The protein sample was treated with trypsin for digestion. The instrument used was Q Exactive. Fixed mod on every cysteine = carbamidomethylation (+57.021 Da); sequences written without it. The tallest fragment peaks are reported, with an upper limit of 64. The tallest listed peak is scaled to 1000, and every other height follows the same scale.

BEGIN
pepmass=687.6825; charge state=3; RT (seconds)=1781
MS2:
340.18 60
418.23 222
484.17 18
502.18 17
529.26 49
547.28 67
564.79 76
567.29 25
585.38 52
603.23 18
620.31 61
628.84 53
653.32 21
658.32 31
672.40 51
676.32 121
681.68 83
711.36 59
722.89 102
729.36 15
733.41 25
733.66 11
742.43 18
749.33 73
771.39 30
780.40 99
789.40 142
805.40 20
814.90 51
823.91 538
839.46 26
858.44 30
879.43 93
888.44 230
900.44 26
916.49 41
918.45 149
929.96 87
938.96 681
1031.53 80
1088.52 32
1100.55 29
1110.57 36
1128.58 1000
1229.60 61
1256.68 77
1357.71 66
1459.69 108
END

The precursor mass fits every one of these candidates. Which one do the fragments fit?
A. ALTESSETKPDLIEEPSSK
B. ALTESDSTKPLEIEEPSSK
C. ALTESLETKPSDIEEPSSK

B - ALTESDSTKPLEIEEPSSK. Matches among the b and y ions: 8 for A, 16 for B and 9 for C.

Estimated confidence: 99%
Ion assignments:
* 418.23 = y4
* 547.28 = y5
* 676.32 = y6
* 789.40 = y7
* 918.45 = y8
* 1031.53 = y9
* 1128.58 = y10
* 564.79 = y10++
* 1256.68 = y11
* 628.84 = y11++
* 1357.71 = y12
* 722.89 = y13++
* 780.40 = y14++
* 823.91 = y15++
* 888.44 = y16++
* 938.96 = y17++
* 529.26 = y5-H2O
* 658.32 = y6-H2O
* 771.39 = y7-H2O
* 900.44 = y8-H2O
* 1110.57 = y10-H2O
* 814.90 = y15-H2O++
* 879.43 = y16-H2O++
* 929.96 = y17-H2O++
* 681.68 = prec-H2O+++
* 711.36 = internal PLEIEE